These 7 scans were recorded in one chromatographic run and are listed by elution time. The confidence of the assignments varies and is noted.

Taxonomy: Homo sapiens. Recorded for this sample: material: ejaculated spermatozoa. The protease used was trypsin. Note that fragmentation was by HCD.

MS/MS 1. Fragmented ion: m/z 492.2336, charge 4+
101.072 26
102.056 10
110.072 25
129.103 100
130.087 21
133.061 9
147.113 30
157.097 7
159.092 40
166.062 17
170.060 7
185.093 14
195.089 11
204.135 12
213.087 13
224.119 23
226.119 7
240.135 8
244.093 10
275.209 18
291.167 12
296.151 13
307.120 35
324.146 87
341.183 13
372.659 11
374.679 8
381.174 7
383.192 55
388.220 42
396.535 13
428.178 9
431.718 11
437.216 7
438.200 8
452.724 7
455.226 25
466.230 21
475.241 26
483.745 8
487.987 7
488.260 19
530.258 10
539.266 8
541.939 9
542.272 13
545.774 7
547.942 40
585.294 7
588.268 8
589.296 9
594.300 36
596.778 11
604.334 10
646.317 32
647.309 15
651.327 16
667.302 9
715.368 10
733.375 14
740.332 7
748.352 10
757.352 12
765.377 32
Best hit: WHPDKN[Deamidated]PDNKEEAEKK, probability 60%; or WHPDKNPDNKEEAEKK as its M+1 isotope, probability 30%
The extra dalton could be deamidation or an isotope peak.
From protein: DnaJ homolog subfamily B member 8 (DNAJB8, Q8NHS0)
Assignments under the best match:
147.113	y1
275.209	y2
604.334	y5
733.375	y6
488.260	y8(2+)
545.774	y9(2+)
594.300	y10(2+)
396.535	y10(3+)
324.146	b2
129.103	y1-18
130.087	y1-17
715.368	y6-18
585.294	y10-18(2+)
646.317	b5-18
381.174	b6-18(2+)
296.151	a2
487.987	p-17(4+)
341.183	int. PDK
455.226	int. PDNK
102.056	imm. E
110.072	imm. H
159.092	imm. W
Apparently also in the isolation window: AHRGTQNPSQDQGNSPSGK, 4+, precursor 492.23. Ions: y2 204.135, y3 291.167, y4 388.220, y6 589.296, b7 765.377

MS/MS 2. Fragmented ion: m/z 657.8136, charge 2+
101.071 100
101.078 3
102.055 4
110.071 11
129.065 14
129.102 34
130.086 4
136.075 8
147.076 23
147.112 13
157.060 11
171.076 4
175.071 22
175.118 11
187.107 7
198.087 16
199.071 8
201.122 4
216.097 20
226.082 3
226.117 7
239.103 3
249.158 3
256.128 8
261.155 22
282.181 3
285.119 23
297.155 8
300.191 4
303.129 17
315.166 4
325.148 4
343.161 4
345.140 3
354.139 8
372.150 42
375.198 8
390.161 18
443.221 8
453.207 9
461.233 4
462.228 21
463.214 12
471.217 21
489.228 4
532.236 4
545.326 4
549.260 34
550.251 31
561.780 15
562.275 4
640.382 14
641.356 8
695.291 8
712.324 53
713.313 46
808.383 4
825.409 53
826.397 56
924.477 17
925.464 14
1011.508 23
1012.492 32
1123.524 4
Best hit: SSQSVLYSSN[Deamidated]NK, probability 90%; or SSQSVLYSSNN[Deamidated]K, probability 5%
The doubt is over which residue is modified.
Mass error: +2.1 ppm | From protein: Immunoglobulin kappa variable 4-1 (IGKV4-1, P06312) | Residues whose order the peaks leave open: S9-N10
Assignments under the best match:
147.112	y1
261.155	y2
463.214	y4
550.251	y5
713.313	y6
826.397	y7
925.464	y8
1012.492	y9
175.071	b2
303.129	b3
390.161	b4
489.228	b5
129.102	y1-18
130.086	y1-17
532.236	y5-18
695.291	y6-18
808.383	y7-18
1123.524	y10-17
561.780	y10-18(2+)
157.060	b2-18
285.119	b3-18
372.150	b4-18
471.217	b5-18
147.076	a2
461.233	a5
187.107	int. SV
198.087	int. SQ-18
216.097	int. SQ
282.181	int. SVL-18
297.155	int. QSV-18
300.191	int. SVL
315.166	int. QSV
101.071	imm. Q
136.075	imm. Y

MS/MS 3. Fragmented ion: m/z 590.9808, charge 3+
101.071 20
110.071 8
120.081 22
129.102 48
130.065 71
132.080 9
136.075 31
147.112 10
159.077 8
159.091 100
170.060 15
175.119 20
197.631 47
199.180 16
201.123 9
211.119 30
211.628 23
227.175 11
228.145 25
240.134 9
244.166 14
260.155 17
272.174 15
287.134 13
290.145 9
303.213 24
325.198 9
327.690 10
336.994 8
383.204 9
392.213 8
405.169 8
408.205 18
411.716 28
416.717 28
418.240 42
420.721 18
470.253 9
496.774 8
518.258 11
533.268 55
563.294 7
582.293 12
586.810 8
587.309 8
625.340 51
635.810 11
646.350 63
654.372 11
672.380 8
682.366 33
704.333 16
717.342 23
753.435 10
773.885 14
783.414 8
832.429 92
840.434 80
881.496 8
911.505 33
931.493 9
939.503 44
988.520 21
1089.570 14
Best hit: ARPPPYTGVWLDDRK, probability 99%
Mass error: -0.4 ppm | From protein: Octanoyl-[acyl-carrier-protein]:protein N-octanoyltransferase LIPT2, mitochondrial (LIPT2, A6NK58) | Residues whose order the peaks leave open: A1-R2
Assignments:
147.112	y1
303.213	y2
418.240	y3
533.268	y4
646.350	y5
832.429	y6
416.717	y6(2+)
931.493	y7
988.520	y8
1089.570	y9
228.145	b2
325.198	b3
211.628	b4(2+)
260.155	b5(2+)
682.366	b6
783.414	b7
392.213	b7(2+)
840.434	b8
420.721	b8(2+)
939.503	b9
470.253	b9(2+)
563.294	b10(2+)
129.102	y1-18
408.205	y6-17(2+)
211.119	b2-17
383.204	b7-18(2+)
411.716	b8-18(2+)
654.372	a6
911.505	a9
159.077	int. TG
518.258	int. PYTGV
704.333	int. PYTGVW
136.075	imm. Y
159.091	imm. W

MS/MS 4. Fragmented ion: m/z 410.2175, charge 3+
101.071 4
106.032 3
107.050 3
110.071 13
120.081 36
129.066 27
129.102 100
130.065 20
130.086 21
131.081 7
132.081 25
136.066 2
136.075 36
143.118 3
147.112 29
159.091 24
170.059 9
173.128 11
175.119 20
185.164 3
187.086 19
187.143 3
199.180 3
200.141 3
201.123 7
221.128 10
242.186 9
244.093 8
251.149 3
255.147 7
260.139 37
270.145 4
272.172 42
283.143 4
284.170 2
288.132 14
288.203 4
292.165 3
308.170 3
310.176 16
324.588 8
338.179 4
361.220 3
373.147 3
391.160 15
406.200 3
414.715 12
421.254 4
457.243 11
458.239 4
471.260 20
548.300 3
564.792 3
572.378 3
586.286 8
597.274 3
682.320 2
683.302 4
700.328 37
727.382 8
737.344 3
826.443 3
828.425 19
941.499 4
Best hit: TWLKNEFYK, probability 99%
Mass error: +1.5 ppm | From protein: Izumo sperm-egg fusion protein 3 (IZUMO3, Q5VZ72) | Residues whose order the peaks leave open: T1-W2
Assignments:
147.112	y1
310.176	y2
457.243	y3
586.286	y4
700.328	y5
828.425	y6
414.715	y6(2+)
941.499	y7
471.260	y7(2+)
288.132	b2
129.102	y1-18
130.086	y1-17
292.165	y2-18
682.320	y5-18
683.302	y5-17
406.200	y6-17(2+)
260.139	a2
242.186	int. LK
244.093	int. NE
373.147	int. NEF-18
391.160	int. NEF
120.081	imm. F
136.075	imm. Y
159.091	imm. W

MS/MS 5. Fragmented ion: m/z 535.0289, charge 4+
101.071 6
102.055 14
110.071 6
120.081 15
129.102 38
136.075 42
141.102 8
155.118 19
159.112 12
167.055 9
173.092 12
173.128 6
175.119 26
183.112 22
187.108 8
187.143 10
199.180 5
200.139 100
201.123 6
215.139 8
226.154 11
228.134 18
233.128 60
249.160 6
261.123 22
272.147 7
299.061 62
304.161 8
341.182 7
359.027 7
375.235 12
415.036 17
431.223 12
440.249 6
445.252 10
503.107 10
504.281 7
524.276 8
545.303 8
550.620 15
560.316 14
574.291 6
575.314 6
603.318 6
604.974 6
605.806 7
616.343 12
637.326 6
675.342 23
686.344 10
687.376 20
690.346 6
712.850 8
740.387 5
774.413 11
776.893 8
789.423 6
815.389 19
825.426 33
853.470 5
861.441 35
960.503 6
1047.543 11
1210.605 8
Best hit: NLPYPKDVYSVSVDQKER, probability 99%
Mass error: +0.6 ppm | From protein: Protein DPCD (DPCD, Q9BVM2) | Residues whose order the peaks leave open: N1-L2, D7-V8, Q15-K16
Assignments:
175.119	y1
304.161	y2
560.316	y4
675.342	y5
774.413	y6
861.441	y7
431.223	y7(2+)
960.503	y8
1047.543	y9
524.276	y9(2+)
1210.605	y10
605.806	y10(2+)
712.850	y12(2+)
776.893	y13(2+)
825.426	y14(2+)
550.620	y14(3+)
604.974	y15(3+)
637.326	y16(3+)
228.134	b2
272.147	y4-17(2+)
200.139	a2
159.112	int. SV-28
187.108	int. SV
226.154	int. PK
233.128	int. PY-28
261.123	int. PY
341.182	int. PKD
440.249	int. PKDV
690.346	int. PKDVYS
101.071	imm. Q
102.055	imm. E
136.075	imm. Y

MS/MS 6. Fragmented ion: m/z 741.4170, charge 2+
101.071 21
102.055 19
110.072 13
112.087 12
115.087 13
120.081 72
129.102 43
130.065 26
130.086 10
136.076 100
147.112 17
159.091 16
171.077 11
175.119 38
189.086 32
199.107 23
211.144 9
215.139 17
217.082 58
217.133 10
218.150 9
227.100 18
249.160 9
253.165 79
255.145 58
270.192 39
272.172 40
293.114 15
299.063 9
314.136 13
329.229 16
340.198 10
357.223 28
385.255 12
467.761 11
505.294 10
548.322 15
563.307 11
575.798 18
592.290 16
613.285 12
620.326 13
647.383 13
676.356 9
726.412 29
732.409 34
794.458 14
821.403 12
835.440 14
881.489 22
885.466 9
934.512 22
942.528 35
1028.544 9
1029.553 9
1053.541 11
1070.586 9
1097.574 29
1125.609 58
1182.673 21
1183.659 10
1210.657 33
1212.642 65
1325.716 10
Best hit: LRSPFSFVYLPR, probability 99%
Mass error: +0.3 ppm | From protein: Transcription factor A, mitochondrial (TFAM, Q00059) | Residues whose order the peaks leave open: L1-R2
Assignments:
175.119	y1
272.172	y2
385.255	y3
548.322	y4
647.383	y5
794.458	y6
881.489	y7
1028.544	y8
1125.609	y9
563.307	y9(2+)
1212.642	y10
270.192	b2
357.223	b3
835.440	b7
934.512	b8
467.761	b8(2+)
1097.574	b9
1210.657	b10
255.145	y2-17
676.356	y11-17(2+)
253.165	b2-17
340.198	b3-17
329.229	a3
1182.673	a10
732.409	p-18(2+)
211.144	int. LP
112.087	imm. R-17
120.081	imm. F
136.076	imm. Y
1029.553	y8 13C

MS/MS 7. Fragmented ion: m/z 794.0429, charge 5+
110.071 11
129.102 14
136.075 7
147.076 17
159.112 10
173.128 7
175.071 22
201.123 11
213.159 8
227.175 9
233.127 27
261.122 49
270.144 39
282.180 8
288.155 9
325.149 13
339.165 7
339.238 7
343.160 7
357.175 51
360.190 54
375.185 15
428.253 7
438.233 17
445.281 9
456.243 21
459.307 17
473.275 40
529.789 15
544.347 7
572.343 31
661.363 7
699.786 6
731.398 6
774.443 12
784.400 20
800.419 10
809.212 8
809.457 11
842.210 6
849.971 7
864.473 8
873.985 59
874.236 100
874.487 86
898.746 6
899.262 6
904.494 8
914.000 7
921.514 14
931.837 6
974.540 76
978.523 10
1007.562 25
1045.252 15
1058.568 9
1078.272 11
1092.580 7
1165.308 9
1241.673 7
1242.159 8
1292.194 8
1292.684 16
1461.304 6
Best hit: SSLSVPYVIVPLKTGLQEVEVKAAVYHHFISDGVRK, probability 99%
Mass error: +0.1 ppm | From protein: Complement C3 (C3, P01024) | Residues whose order the peaks leave open: V5-Y7, P11-L12, G15-Q17, E18-V19, A23-H27, S31-D32, G33-K36
Assignments:
459.307	y4
661.363	y6
774.443	y7
921.514	y8
1058.568	y9
529.789	y9(2+)
800.419	y14(2+)
864.473	y15(2+)
914.000	y16(2+)
978.523	y17(2+)
1092.580	y19(2+)
1241.673	y22(2+)
1292.194	y23(2+)
904.494	y24(3+)
1461.304	y26(2+)
974.540	y26(3+)
1007.562	y27(3+)
1045.252	y28(3+)
1078.272	y29(3+)
175.071	b2
288.155	b3
375.185	b4
129.102	y1-18
270.144	b3-18
357.175	b4-18
456.243	b5-18
147.076	a2
339.238	int. PLK
360.190	int. VPY
473.275	int. PYVI
572.343	int. PYVIV
110.071	imm. H
136.075	imm. Y